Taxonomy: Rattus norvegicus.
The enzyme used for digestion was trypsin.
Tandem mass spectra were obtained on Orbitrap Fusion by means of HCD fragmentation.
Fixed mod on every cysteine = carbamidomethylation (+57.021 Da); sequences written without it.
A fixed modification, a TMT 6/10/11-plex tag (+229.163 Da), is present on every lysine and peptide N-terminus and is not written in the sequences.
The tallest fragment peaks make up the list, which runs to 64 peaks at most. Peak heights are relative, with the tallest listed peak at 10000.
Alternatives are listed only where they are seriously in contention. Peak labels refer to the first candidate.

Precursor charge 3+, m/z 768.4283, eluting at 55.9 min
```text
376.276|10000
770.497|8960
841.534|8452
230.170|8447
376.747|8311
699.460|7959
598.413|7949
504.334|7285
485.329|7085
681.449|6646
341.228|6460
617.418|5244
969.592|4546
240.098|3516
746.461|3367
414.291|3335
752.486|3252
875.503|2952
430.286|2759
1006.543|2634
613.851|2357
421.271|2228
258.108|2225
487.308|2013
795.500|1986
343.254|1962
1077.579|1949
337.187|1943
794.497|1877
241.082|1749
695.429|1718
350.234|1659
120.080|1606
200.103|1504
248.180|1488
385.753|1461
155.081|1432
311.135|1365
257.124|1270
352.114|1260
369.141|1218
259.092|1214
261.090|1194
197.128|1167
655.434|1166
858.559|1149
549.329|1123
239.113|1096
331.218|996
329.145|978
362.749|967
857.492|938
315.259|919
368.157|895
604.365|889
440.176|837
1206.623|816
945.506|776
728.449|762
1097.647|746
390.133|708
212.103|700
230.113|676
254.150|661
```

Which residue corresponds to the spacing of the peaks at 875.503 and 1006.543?
Difference 131.040, in line with methionine (M) (residue mass 131.040).

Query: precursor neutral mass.
The m/z less the proton mass (1.00728), all multiplied by 3, is 2302.263 Da.

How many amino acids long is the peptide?
17 amino acid residues.

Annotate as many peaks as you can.
y_1+ at 376.276; y_2+ at 504.334; y_3+ at 617.418; y_4+ at 746.461; y_5+ at 875.503; y_6+ at 1006.543; y_7+ at 1077.579; y_8+ at 1206.623; b_1+ at 343.254; b_2+ at 414.291; b_3+ at 485.329; b_4+ at 598.413; b_5+ at 699.460; b_6+ at 770.497; b_7+ at 841.534; b_8+ at 969.592; b_9+ at 1097.647; y_2-NH3+ at 487.308; y_4-H2O+ at 728.449; y_5-H2O+ at 857.492; b_5-H2O+ at 681.449; b_6-H2O+ at 752.486; a_1+ at 315.259; internal-AQ at 200.103; internal-QE-CO at 230.113; internal-QE-H2O at 240.098; internal-EE-H2O at 241.082; internal-QQ at 257.124; internal-QE at 258.108; internal-EE at 259.092; internal-ME at 261.090; internal-QEA-H2O at 311.135; internal-QEA at 329.145; internal-MEE at 390.133; cleaved tag at 230.170

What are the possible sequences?
LAALTAAQQEAMEELQK
Conf.: 99%

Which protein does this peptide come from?
S-phase cyclin A-associated protein in the ER (Scaper, A0ABK0M1U7), residues 721 to 737.

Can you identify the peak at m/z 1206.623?
Ion y_8+ is the peak at m/z 1206.623: the last 8 residues (EAMEELQK), charge 1+.

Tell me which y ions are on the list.
y1, y2, y3, y4, y5, y6, y7 and y8.

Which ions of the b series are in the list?
b1, b2, b3, b4, b5, b6, b7, b8 and b9.